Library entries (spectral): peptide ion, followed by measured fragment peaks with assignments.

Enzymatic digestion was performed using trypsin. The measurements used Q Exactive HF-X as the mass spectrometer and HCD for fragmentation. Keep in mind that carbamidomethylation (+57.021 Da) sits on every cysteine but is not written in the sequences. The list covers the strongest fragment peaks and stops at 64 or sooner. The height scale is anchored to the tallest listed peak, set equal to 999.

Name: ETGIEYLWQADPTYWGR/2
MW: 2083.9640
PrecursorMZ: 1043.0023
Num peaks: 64
120.082 90
129.104 79
136.077 51 Imm-Y
143.120 88 internal-GI-CO
147.115 63
159.094 52 Imm-W
171.115 55 internal-GI
175.121 77 y1
195.079 50
226.121 64
232.143 212 y2
261.159 104
270.112 55 b3-H2O
288.122 140 b3
293.115 45 internal-EY
300.159 64 internal-GIE
300.933 65
341.113 97
355.202 229
359.124 106
360.231 47
373.214 118 a4
383.197 157 b4-H2O
401.207 131 b4
406.204 55 internal-IEY
418.225 198 y3
460.188 67
463.228 46 internal-GIEY
478.199 71
488.182 82
506.193 99
512.241 201 b5-H2O
530.251 72 b5
564.271 74
575.325 115
576.320 52
581.292 66 y4
605.266 53
665.331 57
670.425 46
675.305 173 b6-H2O
677.357 46
693.318 112 b6
706.364 136
762.375 42
779.393 999 y6
788.395 127 b7-H2O
805.434 77
806.411 119
894.422 203 y7
934.474 106
965.459 330 y8
974.479 51 b8-H2O
992.479 58 b8
1063.522 251
1076.490 57 y9-NH3
1093.519 415 y9
1162.594 117
1279.602 635 y10
1392.687 226 y11
1458.815 69
1547.747 58
1555.753 141 y12
1684.800 88 y13
Confidence: 0.99